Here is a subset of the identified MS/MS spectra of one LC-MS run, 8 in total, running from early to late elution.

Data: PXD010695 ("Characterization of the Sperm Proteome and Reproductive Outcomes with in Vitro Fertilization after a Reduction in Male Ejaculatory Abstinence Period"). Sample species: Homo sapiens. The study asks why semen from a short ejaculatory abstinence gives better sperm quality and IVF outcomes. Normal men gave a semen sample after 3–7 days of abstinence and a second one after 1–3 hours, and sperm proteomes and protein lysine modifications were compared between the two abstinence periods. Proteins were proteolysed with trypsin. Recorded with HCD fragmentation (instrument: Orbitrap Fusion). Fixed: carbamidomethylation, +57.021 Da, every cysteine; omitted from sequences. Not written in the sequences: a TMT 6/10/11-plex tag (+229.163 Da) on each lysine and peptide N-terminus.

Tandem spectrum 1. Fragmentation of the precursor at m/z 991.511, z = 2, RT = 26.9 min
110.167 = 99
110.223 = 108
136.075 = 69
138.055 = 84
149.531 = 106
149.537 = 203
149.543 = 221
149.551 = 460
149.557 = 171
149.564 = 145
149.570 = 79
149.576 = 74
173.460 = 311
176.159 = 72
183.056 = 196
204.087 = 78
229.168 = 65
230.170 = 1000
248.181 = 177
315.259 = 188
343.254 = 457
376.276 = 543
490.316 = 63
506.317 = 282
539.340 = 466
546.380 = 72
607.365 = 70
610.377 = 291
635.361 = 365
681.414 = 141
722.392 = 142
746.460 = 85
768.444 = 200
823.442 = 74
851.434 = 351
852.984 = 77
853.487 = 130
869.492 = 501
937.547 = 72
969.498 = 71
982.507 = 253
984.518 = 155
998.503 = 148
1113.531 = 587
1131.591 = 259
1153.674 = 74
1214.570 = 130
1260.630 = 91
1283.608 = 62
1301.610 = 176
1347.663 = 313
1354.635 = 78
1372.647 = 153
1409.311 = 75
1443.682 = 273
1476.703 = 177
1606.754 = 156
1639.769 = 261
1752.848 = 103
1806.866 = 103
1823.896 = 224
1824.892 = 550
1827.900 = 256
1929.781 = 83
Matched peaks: 136.075 = imm. Y | 230.170 = tag ion | 315.259 = a1+ | 343.254 = b1+ | 376.276 = y1+ | 506.317 = b2+ | 539.340 = y2+ | 607.365 = a3+ | 610.377 = y3+ | 635.361 = b3+ | 681.414 = y4+ | 722.392 = b4+ | 768.444 = y5+ | 823.442 = a5+ | 851.434 = b5+ | 869.492 = y6+ | 982.507 = parent-H2O++ | 984.518 = y7+ | 998.503 = b6+ | 1113.531 = b7+ | 1131.591 = y8+ | 1214.570 = b8+ | 1260.630 = y9+ | 1283.608 = b9-H2O+ | 1301.610 = b9+ | 1347.663 = y10+ | 1354.635 = b10-H2O+ | 1372.647 = b10+ | 1443.682 = b11+ | 1476.703 = y11+ | 1606.754 = b12+ | 1639.769 = y12+
Assignment: LYESEFDTSAAYK
Match probability: 0.99
Modified residues: only the fixed ones
Chemical formula: C85[13C]8H138N16[15N]2O29
Source protein: DmX-like protein 1 (DMXL1, Q9Y485)
Position in protein: 1730-1742
Organism: Homo sapiens

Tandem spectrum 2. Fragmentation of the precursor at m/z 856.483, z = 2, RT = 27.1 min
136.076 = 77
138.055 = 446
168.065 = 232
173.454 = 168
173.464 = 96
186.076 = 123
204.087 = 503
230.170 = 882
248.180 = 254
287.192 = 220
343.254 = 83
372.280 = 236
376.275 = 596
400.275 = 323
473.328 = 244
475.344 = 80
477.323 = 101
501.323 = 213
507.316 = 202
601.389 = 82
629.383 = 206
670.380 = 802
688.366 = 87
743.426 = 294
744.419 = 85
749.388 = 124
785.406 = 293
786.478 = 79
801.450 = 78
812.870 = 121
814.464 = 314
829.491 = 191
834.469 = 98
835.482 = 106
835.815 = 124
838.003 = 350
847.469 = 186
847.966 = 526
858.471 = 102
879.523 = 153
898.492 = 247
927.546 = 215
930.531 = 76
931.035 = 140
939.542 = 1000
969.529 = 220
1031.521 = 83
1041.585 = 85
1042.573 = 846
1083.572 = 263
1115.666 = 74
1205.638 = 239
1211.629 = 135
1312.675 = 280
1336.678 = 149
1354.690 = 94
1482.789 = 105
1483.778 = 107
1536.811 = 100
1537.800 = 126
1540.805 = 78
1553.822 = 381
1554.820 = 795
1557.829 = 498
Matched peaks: 136.076 = imm. Y | 230.170 = tag ion | 287.192 = b1+ | 372.280 = a2+ | 376.275 = y1+ | 400.275 = b2+ | 473.328 = a3+ | 501.323 = b3+ | 507.316 = y2+ | 601.389 = a4+ | 629.383 = b4+ | 670.380 = y3+ | 743.426 = b5+ | 785.406 = y4+ | 814.464 = b6+ | 847.469 = parent-H2O++ | 847.966 = parent-NH3++ | 898.492 = y5+ | 927.546 = b7+ | 969.529 = y6+ | 1042.573 = b8+ | 1083.572 = y7+ | 1205.638 = b9+ | 1211.629 = y8+ | 1312.675 = y9+ | 1336.678 = b10+
Assignment: GITQNALDYMK
Match probability: 0.90
Modified residues: only the fixed ones
Chemical formula: C70[13C]8H128N16[15N]2O22S
Source protein: E3 ubiquitin-protein ligase UBR4 (UBR4, Q5T4S7)
Position in protein: 4686-4696
Organism: Homo sapiens

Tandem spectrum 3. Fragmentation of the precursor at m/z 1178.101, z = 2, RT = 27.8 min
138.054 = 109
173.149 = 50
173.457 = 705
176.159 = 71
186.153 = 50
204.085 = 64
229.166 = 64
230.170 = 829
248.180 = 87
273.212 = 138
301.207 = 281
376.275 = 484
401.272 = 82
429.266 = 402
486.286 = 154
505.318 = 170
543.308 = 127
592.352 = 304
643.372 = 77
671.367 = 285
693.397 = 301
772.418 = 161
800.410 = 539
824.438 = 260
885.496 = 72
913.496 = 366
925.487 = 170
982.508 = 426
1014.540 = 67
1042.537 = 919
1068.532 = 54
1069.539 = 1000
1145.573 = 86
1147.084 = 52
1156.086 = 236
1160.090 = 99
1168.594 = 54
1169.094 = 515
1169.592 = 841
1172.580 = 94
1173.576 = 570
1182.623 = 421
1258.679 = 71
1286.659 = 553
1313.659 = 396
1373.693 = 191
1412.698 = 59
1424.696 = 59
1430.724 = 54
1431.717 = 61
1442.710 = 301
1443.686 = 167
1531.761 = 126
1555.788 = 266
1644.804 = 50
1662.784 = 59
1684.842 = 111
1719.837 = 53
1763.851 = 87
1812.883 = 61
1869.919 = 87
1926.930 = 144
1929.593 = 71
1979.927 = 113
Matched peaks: 230.170 = tag ion | 273.212 = a1+ | 301.207 = b1+ | 376.275 = y1+ | 401.272 = a2+ | 429.266 = b2+ | 486.286 = b3+ | 505.318 = y2+ | 543.308 = b4+ | 592.352 = y3+ | 643.372 = a5+ | 671.367 = b5+ | 693.397 = y4+ | 772.418 = a6+ | 800.410 = b6+ | 824.438 = y5+ | 885.496 = a7+ | 913.496 = b7+ | 925.487 = y6+ | 982.508 = y7+ | 1014.540 = a8+ | 1042.537 = b8+ | 1069.539 = y8+ | 1169.094 = parent-H2O++ | 1169.592 = parent-NH3++ | 1173.576 = b9+ | 1182.623 = y9+ | 1286.659 = b10+ | 1313.659 = y10+ | 1373.693 = b11+ | 1412.698 = b12-H2O+ | 1424.696 = y11-H2O+ | 1430.724 = b12+ | 1431.717 = b12+ M+1 | 1442.710 = y11+ | 1531.761 = b13+ | 1555.788 = y12+ | 1644.804 = b14-H2O+ | 1684.842 = y13+ | 1763.851 = b15+ | 1812.883 = y14+ | 1869.919 = y15+ | 1926.930 = y16+ | 1979.927 = b17+
Assignment: AQGGQELEMISGTMTSEK
Match probability: 0.99
Modified residues: only the fixed ones
Chemical formula: C92[13C]8H169N23[15N]2O35S2
Source protein: Golgi-associated RAB2 interactor protein 3 (GARIN3, Q8TC56)
Position in protein: 577-594
Organism: Homo sapiens

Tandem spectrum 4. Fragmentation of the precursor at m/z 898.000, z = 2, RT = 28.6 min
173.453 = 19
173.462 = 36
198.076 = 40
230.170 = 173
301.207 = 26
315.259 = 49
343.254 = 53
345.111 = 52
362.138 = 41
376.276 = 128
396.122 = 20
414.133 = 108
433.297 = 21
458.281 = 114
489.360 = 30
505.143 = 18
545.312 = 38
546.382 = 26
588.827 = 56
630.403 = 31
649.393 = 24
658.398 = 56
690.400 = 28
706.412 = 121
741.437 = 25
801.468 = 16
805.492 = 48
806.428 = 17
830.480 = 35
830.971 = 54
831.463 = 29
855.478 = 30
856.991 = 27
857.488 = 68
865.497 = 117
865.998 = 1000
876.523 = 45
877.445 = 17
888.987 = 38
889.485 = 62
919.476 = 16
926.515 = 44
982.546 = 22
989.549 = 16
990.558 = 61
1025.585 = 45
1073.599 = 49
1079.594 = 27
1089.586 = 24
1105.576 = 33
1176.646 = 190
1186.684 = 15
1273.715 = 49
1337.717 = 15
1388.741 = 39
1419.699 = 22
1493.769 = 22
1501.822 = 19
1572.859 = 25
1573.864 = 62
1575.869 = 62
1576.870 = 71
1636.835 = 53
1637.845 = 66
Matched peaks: 230.170 = tag ion | 315.259 = a1+ | 343.254 = b1+ | 376.276 = y1+ | 458.281 = b2+ | 489.360 = y2+ | 545.312 = b3+ | 630.403 = a4+ | 649.393 = y3+ | 658.398 = b4+ | 706.412 = y4+ | 741.437 = b5-CH4SO+ | 855.478 = b6-CH4SO+ | 865.998 = parent-CH4SO++ | 876.523 = y6+ | 888.987 = parent-H2O++ | 889.485 = parent-NH3++ | 919.476 = b6+ | 926.515 = b7-CH4SO+ | 990.558 = y7+ | 1025.585 = b8-CH4SO+ | 1073.599 = y8-CH4SO+ | 1089.586 = b8+ | 1186.684 = y9-CH4SO+ | 1273.715 = y10-CH4SO+ | 1337.717 = y10+ | 1388.741 = y11-CH4SO+ | 1419.699 = b11+
Assignment: IDSLM[Oxidation]NAVGCLK
Match probability: 0.99
Modified residues: oxidation on M5
Chemical formula: C71[13C]8H137N17[15N]2O23S2
Source protein: Outer dense fiber protein 2 (ODF2, Q5BJF6)
Position in protein: 127-138
Organism: Homo sapiens
Looks chimeric with: TAFQEALDAAGDK, 2+, precursor 897.99. Ions: 690.400 = y5+ | 806.428 = b5+ | 989.549 = y8+ | 1105.576 = b8+

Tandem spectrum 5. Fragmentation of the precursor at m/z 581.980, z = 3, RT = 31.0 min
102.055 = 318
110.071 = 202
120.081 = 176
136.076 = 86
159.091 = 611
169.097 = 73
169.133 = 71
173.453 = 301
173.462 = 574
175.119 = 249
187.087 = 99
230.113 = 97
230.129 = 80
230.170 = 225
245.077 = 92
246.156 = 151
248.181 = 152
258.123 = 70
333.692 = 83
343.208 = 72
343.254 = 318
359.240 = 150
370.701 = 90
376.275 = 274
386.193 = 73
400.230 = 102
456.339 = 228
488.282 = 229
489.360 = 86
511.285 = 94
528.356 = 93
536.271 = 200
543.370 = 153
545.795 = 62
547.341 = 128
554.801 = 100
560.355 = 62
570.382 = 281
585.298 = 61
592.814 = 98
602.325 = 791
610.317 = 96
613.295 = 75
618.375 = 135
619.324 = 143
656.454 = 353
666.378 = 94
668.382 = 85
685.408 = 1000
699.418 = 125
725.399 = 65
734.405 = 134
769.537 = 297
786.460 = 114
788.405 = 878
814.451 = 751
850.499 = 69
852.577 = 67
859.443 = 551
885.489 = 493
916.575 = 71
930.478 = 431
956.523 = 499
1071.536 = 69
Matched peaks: 102.055 = imm. E | 159.091 = imm. W | 175.119 = y1+ | 230.129 = internal-AW-CO | 230.170 = tag ion | 245.077 = internal-DE | 246.156 = y2+ | 258.123 = internal-AW | 343.254 = b1+ | 359.240 = y3+ | 386.193 = y6-NH3++ | 456.339 = b2+ | 488.282 = y4+ | 570.382 = b3+ | 585.298 = y5-NH3+ | 602.325 = y5+ | 668.382 = b4-NH3+ | 685.408 = b4+ | 786.460 = a5+ | 788.405 = y6+ | 814.451 = b5+ | 859.443 = y7+ | 885.489 = b6+ | 930.478 = y8+ | 956.523 = b7+
Assignment: ILNDEAAWNELAR
Match probability: 0.99
Modified residues: only the fixed ones
Chemical formula: C74[13C]4H123N20[15N]O24
Source protein: WD repeat-containing protein 19 (WDR19, Q8NEZ3)
Position in protein: 671-683
Organism: Homo sapiens

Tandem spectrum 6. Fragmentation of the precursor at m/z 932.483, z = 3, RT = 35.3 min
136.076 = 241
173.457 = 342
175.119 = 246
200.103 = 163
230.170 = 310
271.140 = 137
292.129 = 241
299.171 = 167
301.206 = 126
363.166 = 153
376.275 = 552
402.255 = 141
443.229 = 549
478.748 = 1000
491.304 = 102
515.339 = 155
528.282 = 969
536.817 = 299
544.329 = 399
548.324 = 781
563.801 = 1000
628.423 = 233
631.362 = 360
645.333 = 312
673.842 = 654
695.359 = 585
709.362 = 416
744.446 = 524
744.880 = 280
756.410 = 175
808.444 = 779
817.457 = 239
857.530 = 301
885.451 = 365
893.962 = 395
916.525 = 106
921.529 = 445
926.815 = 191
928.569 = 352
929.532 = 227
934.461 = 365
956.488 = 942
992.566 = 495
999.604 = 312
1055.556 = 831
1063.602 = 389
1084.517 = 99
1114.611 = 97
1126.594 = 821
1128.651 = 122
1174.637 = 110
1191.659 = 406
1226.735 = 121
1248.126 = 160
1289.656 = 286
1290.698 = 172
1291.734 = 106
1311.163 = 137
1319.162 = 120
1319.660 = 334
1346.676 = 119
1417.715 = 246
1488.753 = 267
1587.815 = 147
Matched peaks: 175.119 = y1+ | 230.170 = tag ion | 301.206 = b1+ | 402.255 = b2+ | 515.339 = b3+ | 536.817 = y9++ | 628.423 = b4+ | 817.457 = y7+ | 916.525 = y8+ | 926.815 = parent-NH3+++ | 929.532 = b6+ | 1084.517 = y18++ | 1114.611 = b8+ | 1248.126 = y21++ | 1311.163 = b21++
Assignment: ATILWDNAFSEMDRVPFVVAER
Match probability: 0.90
Modified residues: only the fixed ones
Chemical formula: C124[13C]4H196N31[15N]O36S
Source protein: Signal transducer and activator of transcription 6 (STAT6, P42226)
Position in protein: 424-445
Organism: Homo sapiens

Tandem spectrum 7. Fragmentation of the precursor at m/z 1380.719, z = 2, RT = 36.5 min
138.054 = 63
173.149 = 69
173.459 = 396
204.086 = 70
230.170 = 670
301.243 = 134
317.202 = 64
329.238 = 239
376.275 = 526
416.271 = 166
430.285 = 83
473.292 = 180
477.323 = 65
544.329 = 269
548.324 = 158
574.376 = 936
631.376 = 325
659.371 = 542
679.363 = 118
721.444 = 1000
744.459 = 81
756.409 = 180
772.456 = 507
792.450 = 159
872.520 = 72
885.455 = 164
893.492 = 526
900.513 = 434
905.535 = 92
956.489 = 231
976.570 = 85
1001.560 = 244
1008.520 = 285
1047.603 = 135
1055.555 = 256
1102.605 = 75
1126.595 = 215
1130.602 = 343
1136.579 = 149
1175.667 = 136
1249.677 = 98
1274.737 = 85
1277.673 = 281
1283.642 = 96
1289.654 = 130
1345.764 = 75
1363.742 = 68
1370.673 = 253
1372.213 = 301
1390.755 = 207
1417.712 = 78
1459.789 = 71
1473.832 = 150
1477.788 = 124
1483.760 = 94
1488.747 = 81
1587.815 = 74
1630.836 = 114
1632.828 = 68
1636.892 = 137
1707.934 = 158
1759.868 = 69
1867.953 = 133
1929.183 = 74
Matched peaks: 230.170 = tag ion | 301.243 = a1+ | 329.238 = b1+ | 376.275 = y1+ | 416.271 = b2+ | 473.292 = b3+ | 477.323 = y2+ | 574.376 = y3+ | 631.376 = a4+ | 659.371 = b4+ | 721.444 = y4+ | 744.459 = a5+ | 772.456 = b5+ | 872.520 = a6+ | 893.492 = y6+ | 900.513 = b6+ | 1001.560 = b7+ | 1008.520 = y7+ | 1102.605 = a8+ | 1130.602 = b8+ | 1136.579 = y8+ | 1249.677 = a9+ | 1277.673 = b9+ | 1283.642 = y9+ | 1370.673 = y10+ | 1372.213 = parent-NH3++ | 1390.755 = b10+ | 1459.789 = b11-H2O+ | 1477.788 = b11+ | 1483.760 = y11+ | 1630.836 = y12+ | 1759.868 = y13+ | 1867.953 = b14+
Assignment: VSGWLQTEFLSFQDGDFPTK
Match probability: 0.99
Modified residues: only the fixed ones
Chemical formula: C123[13C]8H192N26[15N]2O37
Source protein: Acrosin-binding protein (ACRBP, Q8NEB7)
Position in protein: 456-475
Organism: Homo sapiens

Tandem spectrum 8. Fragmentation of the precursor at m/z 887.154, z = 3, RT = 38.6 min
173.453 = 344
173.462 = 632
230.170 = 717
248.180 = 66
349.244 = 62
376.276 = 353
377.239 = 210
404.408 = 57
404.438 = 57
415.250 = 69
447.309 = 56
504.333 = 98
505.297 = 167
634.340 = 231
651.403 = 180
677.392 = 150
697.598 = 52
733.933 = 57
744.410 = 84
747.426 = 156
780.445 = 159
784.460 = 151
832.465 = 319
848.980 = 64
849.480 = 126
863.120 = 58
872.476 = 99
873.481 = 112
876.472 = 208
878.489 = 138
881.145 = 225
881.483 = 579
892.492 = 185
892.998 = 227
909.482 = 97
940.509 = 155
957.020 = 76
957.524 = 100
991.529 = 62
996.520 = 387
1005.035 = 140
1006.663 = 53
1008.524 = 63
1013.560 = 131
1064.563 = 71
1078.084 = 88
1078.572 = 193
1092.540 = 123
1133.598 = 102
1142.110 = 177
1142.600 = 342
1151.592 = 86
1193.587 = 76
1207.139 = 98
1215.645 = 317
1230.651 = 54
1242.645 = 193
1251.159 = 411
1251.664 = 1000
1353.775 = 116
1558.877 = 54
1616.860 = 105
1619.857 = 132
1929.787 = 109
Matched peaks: 230.170 = tag ion | 349.244 = a1+ | 376.276 = y1+ | 377.239 = b1+ | 504.333 = y2+ | 505.297 = b2+ | 634.340 = b3+ | 651.403 = y3+ | 677.392 = y7++ | 733.933 = y8++ | 747.426 = b4+ | 780.445 = y4+ | 784.460 = y9++ | 832.465 = b10++ | 848.980 = y10++ | 849.480 = y10++ M+1 | 876.472 = b5+ | 881.145 = parent-H2O+++ | 881.483 = parent-NH3+++ | 892.492 = y11++ | 892.998 = y11++ M+1 | 909.482 = y5+ | 940.509 = b12++ | 957.020 = y12++ | 957.524 = y12++ M+1 | 996.520 = y6+ | 1005.035 = b13++ | 1013.560 = y13++ | 1078.084 = y14++ | 1078.572 = b14++ | 1092.540 = b7+ | 1133.598 = b15-H2O++ | 1142.110 = y15++ | 1142.600 = b15++ | 1193.587 = b8+ | 1353.775 = y7+
Assignment: FQELESETLKSEEFQK
Match probability: 0.99
Modified residues: only the fixed ones
Chemical formula: C111[13C]12H194N23[15N]3O38
Source protein: Prostatic acid phosphatase (ACP3, P15309)
Position in protein: 164-179
Organism: Homo sapiens